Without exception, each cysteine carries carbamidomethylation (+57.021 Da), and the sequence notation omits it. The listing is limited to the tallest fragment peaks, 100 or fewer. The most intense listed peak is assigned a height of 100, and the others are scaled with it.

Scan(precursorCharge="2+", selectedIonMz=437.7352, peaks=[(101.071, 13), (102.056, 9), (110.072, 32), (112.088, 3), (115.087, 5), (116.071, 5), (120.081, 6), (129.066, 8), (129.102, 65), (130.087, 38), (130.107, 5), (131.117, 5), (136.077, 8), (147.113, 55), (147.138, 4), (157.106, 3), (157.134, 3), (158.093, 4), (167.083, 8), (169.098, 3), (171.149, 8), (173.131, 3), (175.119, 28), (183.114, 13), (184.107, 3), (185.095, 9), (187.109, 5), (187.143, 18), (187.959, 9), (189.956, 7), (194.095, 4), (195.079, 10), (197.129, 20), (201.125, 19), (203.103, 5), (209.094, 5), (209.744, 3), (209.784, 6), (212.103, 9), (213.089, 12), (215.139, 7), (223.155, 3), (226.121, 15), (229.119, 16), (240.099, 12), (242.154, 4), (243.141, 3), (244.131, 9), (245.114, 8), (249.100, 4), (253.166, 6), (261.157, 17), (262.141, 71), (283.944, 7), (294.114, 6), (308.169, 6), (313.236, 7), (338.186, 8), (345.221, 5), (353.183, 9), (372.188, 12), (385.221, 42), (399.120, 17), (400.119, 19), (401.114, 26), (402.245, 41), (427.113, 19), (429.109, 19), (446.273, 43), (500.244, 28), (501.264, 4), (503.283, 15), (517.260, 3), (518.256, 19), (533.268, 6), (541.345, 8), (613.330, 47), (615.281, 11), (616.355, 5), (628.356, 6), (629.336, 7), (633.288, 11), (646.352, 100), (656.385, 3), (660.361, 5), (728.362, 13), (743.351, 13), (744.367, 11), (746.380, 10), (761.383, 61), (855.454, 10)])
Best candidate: LDLRDDK
Conf.: 65%
Fragment matches:
  112.088 Imm-R-NH3
  129.102 y1-H2O+
  130.087 y1-NH3+
  130.107 y1-H2O+ isotope
  147.113 y1+
  201.125 a2+
  229.119 b2+
  244.131 y2-H2O+
  245.114 y2-NH3+
  262.141 y2+
  372.188 y6-H2O++
  385.221 internal DLR
  500.244 internal DLRD
  533.268 y4+
  613.330 b5+
  646.352 y5+
  728.362 b6+
  761.383 y6+

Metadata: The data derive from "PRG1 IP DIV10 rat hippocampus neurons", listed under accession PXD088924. Biological source: Rattus norvegicus. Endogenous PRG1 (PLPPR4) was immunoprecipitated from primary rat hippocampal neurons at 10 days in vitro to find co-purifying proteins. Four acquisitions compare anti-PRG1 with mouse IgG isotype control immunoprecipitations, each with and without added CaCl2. Sample conditions: material: primary hippocampal neurons, immunoprecipitate; time: 10 days in vitro. The sample was digested using trypsin. The data come from Q Exactive HF-X. Fragments with a clear isotope pattern were recalculated as singly charged ions.